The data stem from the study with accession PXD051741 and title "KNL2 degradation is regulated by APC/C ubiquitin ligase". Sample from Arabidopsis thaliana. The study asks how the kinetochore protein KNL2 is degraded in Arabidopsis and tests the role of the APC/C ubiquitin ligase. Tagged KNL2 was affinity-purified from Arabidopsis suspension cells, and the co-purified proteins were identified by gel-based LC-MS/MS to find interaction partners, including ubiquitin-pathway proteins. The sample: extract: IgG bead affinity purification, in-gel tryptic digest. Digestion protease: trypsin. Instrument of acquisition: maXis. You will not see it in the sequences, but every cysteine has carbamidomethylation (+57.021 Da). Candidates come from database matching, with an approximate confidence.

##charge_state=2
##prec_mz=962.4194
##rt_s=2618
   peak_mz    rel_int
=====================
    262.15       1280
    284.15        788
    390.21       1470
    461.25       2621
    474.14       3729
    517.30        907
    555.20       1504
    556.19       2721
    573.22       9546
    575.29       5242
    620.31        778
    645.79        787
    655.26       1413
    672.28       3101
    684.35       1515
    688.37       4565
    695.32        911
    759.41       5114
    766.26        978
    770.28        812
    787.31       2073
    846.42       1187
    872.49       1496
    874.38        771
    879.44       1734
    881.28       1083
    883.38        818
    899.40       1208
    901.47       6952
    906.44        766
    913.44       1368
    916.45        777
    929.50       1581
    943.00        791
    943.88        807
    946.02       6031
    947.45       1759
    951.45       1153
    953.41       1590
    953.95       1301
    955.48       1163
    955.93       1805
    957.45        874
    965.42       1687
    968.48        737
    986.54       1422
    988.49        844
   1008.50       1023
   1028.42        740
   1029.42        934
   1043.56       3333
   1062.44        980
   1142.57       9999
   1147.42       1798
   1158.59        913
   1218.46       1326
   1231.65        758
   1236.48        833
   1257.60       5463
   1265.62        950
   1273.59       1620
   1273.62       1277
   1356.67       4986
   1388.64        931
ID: SADFDDDDGGGLALNAQSR [firm, 99%]
PTMs: none
Formula: C77H118N24O34
Theoretical neutral mass: 1922.8242 Da
Precursor error: +0.0 ppm
Matched intensity: 31%
Backbone bonds with an ion: 14 of 18
Observed mass: 1922.824 Da
Fragment assignments: y2 at 262.15, y3 at 390.21, y4 at 461.25, y5 at 575.29, y6 at 688.37, y7 at 759.41, y8 at 872.49, y9 at 929.50, y10 at 986.54, y11 at 1043.56, y12 at 1158.59, y13 at 1273.62, y14 at 1388.64, y17 2+ at 883.38, b7 at 766.26, b8 at 881.28, b13 at 1236.48, y17-H2O 2+ at 874.38, b12-H2O at 1147.42, b13-H2O at 1218.46, precursor-H2O 2+ at 953.41